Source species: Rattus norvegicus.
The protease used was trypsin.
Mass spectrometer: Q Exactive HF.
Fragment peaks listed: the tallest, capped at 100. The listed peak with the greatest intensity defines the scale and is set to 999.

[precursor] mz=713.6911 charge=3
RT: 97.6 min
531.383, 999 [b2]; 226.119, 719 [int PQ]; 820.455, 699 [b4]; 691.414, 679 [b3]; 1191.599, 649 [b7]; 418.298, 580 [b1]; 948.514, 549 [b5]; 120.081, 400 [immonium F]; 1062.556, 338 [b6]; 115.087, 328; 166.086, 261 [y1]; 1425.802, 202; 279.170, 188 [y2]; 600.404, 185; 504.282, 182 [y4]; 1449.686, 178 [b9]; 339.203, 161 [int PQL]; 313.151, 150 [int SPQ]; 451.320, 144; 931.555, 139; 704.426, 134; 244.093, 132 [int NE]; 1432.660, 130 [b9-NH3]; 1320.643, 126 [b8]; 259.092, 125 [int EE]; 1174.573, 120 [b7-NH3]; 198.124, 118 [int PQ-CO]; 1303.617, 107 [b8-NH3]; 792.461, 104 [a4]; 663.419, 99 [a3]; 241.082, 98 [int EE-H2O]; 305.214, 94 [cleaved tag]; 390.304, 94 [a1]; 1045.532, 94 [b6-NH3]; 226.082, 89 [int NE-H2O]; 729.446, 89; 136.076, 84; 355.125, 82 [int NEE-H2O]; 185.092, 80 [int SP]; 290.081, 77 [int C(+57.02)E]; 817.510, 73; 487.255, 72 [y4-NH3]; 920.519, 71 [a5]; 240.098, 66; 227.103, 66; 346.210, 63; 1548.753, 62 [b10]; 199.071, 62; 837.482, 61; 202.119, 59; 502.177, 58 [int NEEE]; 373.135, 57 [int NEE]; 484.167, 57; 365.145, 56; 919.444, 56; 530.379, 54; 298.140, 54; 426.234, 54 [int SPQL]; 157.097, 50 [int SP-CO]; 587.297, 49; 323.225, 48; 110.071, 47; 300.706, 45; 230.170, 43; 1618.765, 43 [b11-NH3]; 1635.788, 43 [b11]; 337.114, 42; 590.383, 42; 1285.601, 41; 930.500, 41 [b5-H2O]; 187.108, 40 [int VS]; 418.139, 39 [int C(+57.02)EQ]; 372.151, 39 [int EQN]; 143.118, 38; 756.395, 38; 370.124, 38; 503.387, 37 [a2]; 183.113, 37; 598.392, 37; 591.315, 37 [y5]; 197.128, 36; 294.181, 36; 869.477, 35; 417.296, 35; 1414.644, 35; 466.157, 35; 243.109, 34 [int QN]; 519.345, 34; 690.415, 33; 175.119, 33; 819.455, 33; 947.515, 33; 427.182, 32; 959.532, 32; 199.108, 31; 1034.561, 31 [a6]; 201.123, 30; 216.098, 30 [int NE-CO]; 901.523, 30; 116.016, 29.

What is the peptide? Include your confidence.
  (+304.21)-LLC(+57.02)EQNEEEVSPQLF (confidence 99%)

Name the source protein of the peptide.
Kinesin-like protein KIF2A (Kif2a, Q9WV63), residues 593 to 607 (shared; other genes: 1).

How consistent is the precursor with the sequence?
The error is -0.5 ppm, given a calculated m/z of 713.6915.